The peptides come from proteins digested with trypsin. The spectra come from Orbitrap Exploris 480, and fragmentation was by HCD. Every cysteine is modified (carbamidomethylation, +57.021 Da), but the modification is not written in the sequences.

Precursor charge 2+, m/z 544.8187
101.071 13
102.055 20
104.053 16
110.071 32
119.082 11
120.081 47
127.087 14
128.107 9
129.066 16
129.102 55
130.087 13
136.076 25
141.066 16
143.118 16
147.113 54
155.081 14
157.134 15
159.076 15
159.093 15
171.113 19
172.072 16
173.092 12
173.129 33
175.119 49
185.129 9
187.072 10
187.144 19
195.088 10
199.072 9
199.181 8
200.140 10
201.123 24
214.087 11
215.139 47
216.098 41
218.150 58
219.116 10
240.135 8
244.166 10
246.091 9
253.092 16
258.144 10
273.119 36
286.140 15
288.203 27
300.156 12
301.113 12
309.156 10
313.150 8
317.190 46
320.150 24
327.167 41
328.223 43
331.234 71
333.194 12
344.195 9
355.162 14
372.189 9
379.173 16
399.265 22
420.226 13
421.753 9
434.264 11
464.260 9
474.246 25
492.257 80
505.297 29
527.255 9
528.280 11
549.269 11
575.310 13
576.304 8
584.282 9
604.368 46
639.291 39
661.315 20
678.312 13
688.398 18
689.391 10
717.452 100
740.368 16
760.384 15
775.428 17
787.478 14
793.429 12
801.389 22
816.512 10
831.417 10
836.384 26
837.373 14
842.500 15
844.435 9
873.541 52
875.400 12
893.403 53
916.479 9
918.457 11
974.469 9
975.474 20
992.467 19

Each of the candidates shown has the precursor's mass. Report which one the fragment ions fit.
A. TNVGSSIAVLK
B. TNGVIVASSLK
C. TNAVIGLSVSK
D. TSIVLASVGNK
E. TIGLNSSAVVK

The answer is TNGVIVASSLK, option B.

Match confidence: secure
Fragment annotation:
m/z 129.102: y1-H2O
m/z 130.087: y1-NH3
m/z 147.113: y1
m/z 199.072: b2-NH3
m/z 216.098: b2
m/z 273.119: b3
m/z 344.195: a4
m/z 355.162: b4-NH3
m/z 372.189: b4
m/z 434.264: y4
m/z 505.297: y5
m/z 604.368: y6
m/z 717.452: y7
m/z 816.512: y8
m/z 873.541: y9
Apparently also in the isolation window: HGPSIM(ox)VGGTEESWK, charge 3, m/z 544.25; its peaks: b2 195.088, y2 333.194, b4 379.173, y3 420.226, b5 492.257, y4 549.269, b6 639.291, y5 678.312, y7 836.384, y8 893.403, y9 992.467